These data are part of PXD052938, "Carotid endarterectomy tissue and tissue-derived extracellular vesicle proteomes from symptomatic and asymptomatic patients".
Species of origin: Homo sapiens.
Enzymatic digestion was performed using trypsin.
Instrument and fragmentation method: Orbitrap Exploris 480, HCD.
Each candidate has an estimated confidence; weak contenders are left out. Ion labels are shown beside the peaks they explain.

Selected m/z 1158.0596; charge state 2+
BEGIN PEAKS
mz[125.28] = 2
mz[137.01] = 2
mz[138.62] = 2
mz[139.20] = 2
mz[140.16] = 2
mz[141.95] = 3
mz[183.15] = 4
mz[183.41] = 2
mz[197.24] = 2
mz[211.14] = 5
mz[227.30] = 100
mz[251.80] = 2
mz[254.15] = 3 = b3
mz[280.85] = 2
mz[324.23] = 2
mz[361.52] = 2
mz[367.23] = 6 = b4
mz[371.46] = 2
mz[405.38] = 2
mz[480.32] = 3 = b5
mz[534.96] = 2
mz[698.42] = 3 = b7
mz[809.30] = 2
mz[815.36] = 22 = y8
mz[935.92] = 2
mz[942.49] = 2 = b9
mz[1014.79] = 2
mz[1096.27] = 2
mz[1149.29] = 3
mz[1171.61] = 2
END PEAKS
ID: GVPIIFADELDDSKPPPSSSM[+15.9949]P
Confidence: low, 45%
Other candidates: GVPIIFADELDDSKPPP[+15.9949]SSSMP - very low, 10%; GVPIIFADELDDSKPPPSSSMP[+15.9949] - very low, 10%; GVPIIFADELDDSKP[+15.9949]PPSSSMP - very low, 10%
The doubt is over which residue is modified.
Neutral mass: 2314.105 Da